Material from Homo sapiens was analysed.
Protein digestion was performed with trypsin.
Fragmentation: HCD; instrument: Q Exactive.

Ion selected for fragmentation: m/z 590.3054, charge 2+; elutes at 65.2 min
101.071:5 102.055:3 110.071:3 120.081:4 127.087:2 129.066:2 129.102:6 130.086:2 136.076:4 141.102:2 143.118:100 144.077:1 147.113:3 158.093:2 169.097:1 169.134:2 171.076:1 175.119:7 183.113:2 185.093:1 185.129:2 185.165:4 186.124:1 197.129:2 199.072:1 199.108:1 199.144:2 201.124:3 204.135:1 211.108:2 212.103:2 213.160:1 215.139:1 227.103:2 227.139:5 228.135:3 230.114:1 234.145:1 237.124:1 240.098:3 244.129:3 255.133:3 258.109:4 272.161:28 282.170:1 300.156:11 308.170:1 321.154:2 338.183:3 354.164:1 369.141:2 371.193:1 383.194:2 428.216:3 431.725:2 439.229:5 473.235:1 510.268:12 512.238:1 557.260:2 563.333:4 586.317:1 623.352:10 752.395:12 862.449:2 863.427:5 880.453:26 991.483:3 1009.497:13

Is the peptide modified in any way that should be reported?
Yes, carbamidomethylation on the N-terminus.

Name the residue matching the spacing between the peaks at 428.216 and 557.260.
The two peaks differ by 129.044; this matches glutamate (E), residue mass 129.043.

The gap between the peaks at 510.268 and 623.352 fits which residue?
gap=113.084; residue=leucine or isoleucine (L/I); residue mass=113.084

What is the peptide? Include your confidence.
[Carbamidomethyl]-LEQEIATYR - 85%

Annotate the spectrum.
175.119: y1
338.183: y2
439.229: y3
510.268: y4
623.352: y5
752.395: y6
880.453: y7
1009.497: y8
300.156: b2
428.216: b3
557.260: b4
158.093: y1-NH3
321.154: y2-NH3
862.449: y7-H2O
863.427: y7-NH3
431.725: y7-H2O++
991.483: y8-H2O
143.118: a1
272.161: a2
185.129: IA internal
230.114: EQ-CO internal
240.098: EQ-H2O internal
258.109: EQ internal
371.193: QEI internal
101.071: imm. Q
102.055: imm. E
136.076: imm. Y

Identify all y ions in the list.
y1, y2, y3, y4, y5, y6, y7 and y8.

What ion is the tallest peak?
The peak at m/z 143.118 comes from a1, that is, the first residue (L), charge 1+, minus CO.

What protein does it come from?
Keratin, type I cytoskeletal 20 (KRT20, P35900), residues 363 to 371; the same sequence is also encoded elsewhere (other genes: 7).